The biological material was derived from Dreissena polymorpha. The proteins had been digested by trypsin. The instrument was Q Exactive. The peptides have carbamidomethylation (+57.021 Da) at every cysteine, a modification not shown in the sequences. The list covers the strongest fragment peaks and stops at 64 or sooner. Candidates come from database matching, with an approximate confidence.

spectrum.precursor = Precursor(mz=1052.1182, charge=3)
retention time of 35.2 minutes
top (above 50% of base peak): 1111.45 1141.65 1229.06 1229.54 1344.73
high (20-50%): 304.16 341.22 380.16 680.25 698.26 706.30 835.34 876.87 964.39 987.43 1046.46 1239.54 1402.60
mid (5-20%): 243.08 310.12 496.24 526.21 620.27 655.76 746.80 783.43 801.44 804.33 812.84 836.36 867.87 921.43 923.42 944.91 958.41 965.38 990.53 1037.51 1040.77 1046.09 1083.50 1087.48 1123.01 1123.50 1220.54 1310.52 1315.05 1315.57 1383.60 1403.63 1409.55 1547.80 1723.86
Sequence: EMQHGDPDREDVTNQYKFEEGSEEER
How sure: 99%
Molecular formula: C129H192N38O53S
Precursor mass error: +3.5 ppm
Share of listed intensity explained: 57%
Cleavages seen: 14 of 25
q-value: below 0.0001
From protein: Transglutaminase C-terminal domain-containing protein (DPMN_169871, A0A9D4IB12)
Location: 69-94
Species: Dreissena polymorpha
Labelled peaks:
243.08  b(2)-H2O
304.16  y(2)
310.12  internal-HGD
526.21  b(4)
620.27  y(10)^2
655.76  b(11)^2
680.25  b(6)-H2O
698.26  b(6)
706.30  y(6)
746.80  b(13)-H2O^2
804.33  b(14)-NH3^2
812.84  b(14)^2
835.34  y(7)
867.87  b(15)-H2O^2
876.87  b(15)^2
958.41  b(16)^2
964.39  y(8)
1046.46  p-NH3^3
1087.48  b(18)-NH3^2
1111.45  y(9)
1123.01  y(18)^2
1123.50  y(18)^2 isotope
1220.54  y(20)-NH3^2
1229.06  y(20)^2
1239.54  y(10)
1310.52  b(11)
1315.05  y(22)^2
1383.60  y(23)^2
1402.60  y(11)
1409.55  b(12)